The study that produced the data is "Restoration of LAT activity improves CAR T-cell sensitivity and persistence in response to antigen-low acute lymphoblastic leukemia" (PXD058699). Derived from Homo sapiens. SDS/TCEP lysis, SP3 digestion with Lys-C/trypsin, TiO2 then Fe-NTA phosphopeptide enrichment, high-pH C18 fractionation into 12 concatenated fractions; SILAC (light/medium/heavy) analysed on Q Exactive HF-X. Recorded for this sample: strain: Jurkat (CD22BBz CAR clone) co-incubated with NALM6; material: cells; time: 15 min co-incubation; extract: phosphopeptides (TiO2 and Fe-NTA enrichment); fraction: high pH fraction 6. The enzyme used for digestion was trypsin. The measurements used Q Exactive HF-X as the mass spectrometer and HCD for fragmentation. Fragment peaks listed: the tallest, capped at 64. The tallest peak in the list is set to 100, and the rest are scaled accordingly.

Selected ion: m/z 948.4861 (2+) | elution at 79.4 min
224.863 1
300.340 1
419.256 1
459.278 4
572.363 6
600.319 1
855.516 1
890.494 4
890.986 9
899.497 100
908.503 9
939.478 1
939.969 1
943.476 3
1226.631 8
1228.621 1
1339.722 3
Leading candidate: R(+6)VQS(ph)LPSVPLSC(cam)AAYR(+6)
Certainty: 60%
Neutral mass: 1894.958 Da
Matched peaks: 943.476: y8, 1226.631: y11 +PSV, 1339.722: y12 +L, 459.278: b4-98, 572.363: b5-98, 855.516: b8-98, 899.497: p-98^2, 939.478: p-18^2, 939.969: p-17^2